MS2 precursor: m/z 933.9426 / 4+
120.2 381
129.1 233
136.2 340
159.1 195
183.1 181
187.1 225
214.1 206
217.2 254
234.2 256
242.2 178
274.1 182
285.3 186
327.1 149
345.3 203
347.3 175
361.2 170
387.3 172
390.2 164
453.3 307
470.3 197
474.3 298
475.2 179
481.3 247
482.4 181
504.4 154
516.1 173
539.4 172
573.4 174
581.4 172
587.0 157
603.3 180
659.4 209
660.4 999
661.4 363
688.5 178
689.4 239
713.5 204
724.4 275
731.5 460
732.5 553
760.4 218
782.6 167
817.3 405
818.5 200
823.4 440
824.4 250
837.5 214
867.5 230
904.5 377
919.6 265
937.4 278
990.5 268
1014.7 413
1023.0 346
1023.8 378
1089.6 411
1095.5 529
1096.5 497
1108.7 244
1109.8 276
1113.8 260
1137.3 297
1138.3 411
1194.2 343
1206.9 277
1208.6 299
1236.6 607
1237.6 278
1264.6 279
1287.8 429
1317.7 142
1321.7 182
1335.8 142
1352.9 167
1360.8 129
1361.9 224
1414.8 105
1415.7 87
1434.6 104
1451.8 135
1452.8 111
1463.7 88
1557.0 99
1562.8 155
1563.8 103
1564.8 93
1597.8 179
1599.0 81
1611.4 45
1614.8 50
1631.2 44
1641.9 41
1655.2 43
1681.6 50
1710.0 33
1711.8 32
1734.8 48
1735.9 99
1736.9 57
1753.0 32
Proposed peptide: GGVNGLTGDLEFGENGGNPNVHFEILGTNYGEELGR (probable, 90%)
Modifications: none; Error: -1.0 ppm; Source protein: Glutamate receptor ionotropic, delta-2 (Grid2, Q61625); Residues: 376-411; Organism: Mus musculus; Neutral mass: 3731.741 Da; Residues whose order the peaks leave open: G1-V3, N4-E11, F12-E14, G17-N18, P19-V21, F23-E24, G27-T28, L34-R36
Ions assigned: 120.2 (F immonium), 136.2 (Y immonium), 214.1 (b3), 345.3 (y3), 470.3 (a6), 474.3 (y4), 481.3 (b6-NH3), 603.3 (y5), 660.4 (y6), 661.4 (y6 13C), 823.4 (y7), 824.4 (y7 13C), 937.4 (y8), 1023.0 (y18(2+)), 1095.5 (y10), 1108.7 (y20(2+)), 1137.3 (y21(2+)), 1194.2 (y22(2+)), 1206.9 (b24(2+) or y34(3+)), 1208.6 (y11), 1321.7 (y12), 1360.8 (y25(2+)), 1597.8 (y14), 1599.0 (y14 13C), 1734.8 (y15)

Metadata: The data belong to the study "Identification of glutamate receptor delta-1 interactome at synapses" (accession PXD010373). The analysed material came from Mus musculus. The protease here was trypsin. Instrument and fragmentation method: Orbitrap Fusion Lumos, HCD. Fragment m/z values are accurate only to about 0.5.